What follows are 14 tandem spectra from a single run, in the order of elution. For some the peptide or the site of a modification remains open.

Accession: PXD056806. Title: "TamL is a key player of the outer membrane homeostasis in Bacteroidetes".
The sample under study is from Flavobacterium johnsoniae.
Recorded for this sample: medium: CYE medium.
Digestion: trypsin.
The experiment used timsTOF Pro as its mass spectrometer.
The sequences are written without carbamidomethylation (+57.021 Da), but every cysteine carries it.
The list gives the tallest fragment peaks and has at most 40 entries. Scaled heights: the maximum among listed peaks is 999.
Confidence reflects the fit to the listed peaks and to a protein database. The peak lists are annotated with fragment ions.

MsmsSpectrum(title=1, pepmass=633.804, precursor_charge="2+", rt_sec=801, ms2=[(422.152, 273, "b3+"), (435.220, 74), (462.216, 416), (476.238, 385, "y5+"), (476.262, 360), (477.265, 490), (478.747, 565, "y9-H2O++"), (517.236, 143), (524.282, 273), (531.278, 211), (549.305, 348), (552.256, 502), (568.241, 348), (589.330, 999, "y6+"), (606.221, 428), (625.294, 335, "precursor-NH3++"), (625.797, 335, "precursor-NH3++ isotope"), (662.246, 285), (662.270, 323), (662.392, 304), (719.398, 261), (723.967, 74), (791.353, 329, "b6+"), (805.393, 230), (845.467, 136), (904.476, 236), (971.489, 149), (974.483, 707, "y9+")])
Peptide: EYEQQLANGSK
Confidence: strong
Formula: C53H83N15O21; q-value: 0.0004

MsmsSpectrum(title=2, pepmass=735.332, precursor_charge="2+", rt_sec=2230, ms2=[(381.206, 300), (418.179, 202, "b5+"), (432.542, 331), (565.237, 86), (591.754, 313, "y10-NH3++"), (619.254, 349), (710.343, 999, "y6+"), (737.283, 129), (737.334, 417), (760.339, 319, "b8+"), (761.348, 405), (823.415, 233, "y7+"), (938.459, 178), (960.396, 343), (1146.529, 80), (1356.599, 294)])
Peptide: GGVGM[+15.9949]DNIDVDYAK
Confidence: strong
Formula: C61H96N16O24S; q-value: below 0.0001

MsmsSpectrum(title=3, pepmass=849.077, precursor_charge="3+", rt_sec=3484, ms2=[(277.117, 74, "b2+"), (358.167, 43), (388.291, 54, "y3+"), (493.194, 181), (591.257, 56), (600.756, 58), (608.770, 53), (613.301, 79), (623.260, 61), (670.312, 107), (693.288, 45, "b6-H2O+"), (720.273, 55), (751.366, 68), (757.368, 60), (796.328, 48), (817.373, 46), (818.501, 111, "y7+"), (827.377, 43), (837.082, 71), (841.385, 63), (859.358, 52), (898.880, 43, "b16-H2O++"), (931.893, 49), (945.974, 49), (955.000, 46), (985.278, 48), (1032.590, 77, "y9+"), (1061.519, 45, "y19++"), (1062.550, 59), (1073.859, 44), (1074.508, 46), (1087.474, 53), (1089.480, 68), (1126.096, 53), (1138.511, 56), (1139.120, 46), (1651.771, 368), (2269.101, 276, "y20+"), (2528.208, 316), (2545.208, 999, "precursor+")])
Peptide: EFFSEAMKNDQGEDVSTLEIKK
Confidence: weak

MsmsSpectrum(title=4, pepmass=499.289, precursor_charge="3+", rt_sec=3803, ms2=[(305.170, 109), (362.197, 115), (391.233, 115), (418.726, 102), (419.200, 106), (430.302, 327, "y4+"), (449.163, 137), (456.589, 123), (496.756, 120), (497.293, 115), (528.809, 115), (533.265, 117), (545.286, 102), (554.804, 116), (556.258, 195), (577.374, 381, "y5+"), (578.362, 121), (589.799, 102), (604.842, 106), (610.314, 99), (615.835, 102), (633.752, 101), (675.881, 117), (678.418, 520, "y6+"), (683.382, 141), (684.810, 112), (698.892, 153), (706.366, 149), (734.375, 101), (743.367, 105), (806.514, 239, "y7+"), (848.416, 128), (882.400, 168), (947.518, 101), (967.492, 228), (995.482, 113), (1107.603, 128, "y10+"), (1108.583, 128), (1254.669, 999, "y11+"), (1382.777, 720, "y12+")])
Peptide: LKFDADKTFGLLK
Confidence: very strong
Formula: C71H114N16O19; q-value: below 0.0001

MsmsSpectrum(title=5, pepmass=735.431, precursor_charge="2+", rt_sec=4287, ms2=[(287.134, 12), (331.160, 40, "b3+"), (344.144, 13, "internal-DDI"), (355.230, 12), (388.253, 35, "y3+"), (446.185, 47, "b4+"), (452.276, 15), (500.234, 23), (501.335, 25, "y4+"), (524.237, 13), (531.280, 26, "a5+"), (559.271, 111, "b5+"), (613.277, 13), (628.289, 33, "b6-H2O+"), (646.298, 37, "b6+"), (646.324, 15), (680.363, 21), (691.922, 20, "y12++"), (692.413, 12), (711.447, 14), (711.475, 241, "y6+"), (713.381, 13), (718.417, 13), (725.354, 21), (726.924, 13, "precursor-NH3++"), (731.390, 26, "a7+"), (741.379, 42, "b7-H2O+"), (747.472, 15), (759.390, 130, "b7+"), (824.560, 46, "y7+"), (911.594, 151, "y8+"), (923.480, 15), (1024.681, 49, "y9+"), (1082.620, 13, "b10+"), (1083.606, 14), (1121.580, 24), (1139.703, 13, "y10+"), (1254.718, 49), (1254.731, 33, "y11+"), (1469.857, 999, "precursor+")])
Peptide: SKDDISIPIIQLK
Confidence: very strong
Formula: C66H116N16O21; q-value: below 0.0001

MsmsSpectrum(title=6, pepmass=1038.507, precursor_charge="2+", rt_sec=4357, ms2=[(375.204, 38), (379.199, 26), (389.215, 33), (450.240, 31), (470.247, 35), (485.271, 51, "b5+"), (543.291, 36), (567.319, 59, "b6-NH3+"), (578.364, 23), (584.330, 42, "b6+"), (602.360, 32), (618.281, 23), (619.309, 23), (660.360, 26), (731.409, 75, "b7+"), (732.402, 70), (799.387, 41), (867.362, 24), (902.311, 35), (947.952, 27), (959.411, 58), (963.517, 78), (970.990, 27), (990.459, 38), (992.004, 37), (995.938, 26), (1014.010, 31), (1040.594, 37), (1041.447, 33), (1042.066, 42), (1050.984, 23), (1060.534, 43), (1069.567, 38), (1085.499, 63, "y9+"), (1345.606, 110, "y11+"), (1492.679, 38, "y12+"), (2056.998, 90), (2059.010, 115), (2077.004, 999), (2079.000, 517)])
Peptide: QLTAAVFPYPEMADHMVR
Confidence: weak

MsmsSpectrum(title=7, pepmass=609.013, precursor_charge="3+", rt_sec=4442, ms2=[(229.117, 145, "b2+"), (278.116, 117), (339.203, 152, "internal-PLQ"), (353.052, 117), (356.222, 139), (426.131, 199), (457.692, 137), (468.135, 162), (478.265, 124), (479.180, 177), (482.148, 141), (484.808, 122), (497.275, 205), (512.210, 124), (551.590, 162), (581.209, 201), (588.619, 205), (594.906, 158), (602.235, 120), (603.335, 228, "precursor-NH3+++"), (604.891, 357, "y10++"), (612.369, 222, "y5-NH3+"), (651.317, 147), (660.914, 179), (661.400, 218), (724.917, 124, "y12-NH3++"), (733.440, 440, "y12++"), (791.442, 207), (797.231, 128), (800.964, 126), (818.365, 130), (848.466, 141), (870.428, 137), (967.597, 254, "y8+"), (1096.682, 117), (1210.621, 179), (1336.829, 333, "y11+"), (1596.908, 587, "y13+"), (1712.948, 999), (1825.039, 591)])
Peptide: IDMEQLKPLQQLIKQ
Confidence: strong
Formula: C81H141N21O24S; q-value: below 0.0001

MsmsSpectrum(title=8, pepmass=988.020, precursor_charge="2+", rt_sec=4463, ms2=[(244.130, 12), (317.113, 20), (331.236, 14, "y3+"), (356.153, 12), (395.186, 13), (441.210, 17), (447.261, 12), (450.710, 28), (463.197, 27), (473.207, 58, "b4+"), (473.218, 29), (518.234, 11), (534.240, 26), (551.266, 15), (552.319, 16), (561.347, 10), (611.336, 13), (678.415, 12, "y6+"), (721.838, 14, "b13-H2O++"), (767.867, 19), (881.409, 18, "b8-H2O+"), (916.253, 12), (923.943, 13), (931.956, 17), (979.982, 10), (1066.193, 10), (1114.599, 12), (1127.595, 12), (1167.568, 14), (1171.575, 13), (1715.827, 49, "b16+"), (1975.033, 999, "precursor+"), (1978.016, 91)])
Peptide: RSNDPELSVPAMYALALK
Confidence: weak

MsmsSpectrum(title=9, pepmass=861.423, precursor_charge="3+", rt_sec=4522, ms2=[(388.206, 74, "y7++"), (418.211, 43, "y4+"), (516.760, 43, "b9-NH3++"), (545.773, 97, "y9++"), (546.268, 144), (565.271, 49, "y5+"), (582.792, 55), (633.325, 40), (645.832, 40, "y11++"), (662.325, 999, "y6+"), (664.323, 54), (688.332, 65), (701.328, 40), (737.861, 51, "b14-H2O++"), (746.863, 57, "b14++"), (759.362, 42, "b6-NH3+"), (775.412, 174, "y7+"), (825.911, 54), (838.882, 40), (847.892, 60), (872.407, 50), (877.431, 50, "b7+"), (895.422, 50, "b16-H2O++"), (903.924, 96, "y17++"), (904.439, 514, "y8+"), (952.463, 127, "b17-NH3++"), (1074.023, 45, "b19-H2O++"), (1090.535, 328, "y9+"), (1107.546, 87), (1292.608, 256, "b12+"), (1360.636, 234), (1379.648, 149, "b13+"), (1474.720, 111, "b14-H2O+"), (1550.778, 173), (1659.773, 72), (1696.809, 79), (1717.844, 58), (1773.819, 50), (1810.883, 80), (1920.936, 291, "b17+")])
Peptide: KYNQEITTAGGESLWELPFADGR
Confidence: strong
Formula: C115H172N30O38; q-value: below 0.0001

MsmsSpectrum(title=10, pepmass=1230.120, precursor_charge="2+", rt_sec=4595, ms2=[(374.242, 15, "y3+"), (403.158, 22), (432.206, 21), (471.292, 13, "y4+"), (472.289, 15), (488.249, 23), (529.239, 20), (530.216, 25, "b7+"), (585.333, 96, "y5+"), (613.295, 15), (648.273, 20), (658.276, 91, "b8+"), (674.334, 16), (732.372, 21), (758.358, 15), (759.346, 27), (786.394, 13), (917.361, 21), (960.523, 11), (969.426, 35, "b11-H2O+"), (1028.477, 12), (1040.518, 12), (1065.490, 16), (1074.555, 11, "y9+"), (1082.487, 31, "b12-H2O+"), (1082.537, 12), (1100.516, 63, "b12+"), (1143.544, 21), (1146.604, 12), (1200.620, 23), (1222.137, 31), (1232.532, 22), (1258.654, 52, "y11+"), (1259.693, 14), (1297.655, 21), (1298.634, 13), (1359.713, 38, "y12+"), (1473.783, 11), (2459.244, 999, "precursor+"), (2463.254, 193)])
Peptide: GADASGAQVETITIADLNFNPNLK
Confidence: strong
Formula: C106H171N29O38; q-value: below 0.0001

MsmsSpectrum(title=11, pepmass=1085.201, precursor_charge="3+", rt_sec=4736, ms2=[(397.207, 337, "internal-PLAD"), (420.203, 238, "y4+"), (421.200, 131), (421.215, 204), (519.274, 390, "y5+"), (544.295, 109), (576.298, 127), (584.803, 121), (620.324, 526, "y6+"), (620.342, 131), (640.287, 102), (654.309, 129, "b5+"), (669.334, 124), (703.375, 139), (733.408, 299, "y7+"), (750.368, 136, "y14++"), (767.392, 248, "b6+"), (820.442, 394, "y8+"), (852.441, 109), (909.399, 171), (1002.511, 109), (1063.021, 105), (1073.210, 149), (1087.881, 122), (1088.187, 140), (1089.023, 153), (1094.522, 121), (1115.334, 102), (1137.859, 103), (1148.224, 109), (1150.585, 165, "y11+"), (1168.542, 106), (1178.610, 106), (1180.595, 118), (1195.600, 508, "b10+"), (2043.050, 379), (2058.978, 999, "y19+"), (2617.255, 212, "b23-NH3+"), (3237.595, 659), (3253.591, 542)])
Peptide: VYLYDLTNNVPLADYYADQTTSLTVGDTK
Confidence: strong
Formula: C146H221N33O51; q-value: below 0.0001

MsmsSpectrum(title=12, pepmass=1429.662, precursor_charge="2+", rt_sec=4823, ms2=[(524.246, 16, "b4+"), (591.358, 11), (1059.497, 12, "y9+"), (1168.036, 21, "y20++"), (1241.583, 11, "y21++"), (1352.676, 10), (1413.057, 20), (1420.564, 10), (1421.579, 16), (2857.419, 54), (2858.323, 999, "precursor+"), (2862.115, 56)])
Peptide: QTFFPDDTIFQQTTEFSYDTLSAR
Confidence: weak

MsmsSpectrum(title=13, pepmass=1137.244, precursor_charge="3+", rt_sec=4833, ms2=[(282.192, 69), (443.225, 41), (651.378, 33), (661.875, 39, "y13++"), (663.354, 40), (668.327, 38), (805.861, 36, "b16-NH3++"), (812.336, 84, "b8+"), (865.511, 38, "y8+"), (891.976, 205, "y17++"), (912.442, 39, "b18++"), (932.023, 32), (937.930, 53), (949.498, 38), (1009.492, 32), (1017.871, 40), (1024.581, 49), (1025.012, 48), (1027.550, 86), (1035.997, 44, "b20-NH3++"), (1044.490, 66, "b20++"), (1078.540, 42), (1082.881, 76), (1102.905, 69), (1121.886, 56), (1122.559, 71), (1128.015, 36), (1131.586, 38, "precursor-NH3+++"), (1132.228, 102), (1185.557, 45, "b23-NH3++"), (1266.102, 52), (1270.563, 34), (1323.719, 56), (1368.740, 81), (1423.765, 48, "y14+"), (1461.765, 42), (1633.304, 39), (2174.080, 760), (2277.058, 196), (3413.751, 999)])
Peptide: DMNAGSVHTLIMSGVNPVYTLADSASFVSGLKK
Confidence: weak

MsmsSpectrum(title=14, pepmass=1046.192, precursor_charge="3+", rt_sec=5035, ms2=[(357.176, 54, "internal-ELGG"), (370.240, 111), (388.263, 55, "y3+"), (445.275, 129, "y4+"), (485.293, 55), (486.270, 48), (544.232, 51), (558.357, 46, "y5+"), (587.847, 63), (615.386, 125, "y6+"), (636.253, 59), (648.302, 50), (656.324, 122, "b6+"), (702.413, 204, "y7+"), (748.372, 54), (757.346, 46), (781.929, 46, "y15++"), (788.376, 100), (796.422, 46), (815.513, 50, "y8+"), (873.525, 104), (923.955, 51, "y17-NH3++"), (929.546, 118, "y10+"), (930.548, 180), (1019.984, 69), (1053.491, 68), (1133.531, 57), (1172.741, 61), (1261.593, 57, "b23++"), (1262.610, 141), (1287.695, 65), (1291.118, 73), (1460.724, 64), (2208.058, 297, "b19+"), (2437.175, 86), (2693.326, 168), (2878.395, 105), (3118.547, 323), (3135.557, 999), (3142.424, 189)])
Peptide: INDIAEKDGFAVWDLYDELGGLSGIGQLK
Confidence: strong
Formula: C142H218N34O46; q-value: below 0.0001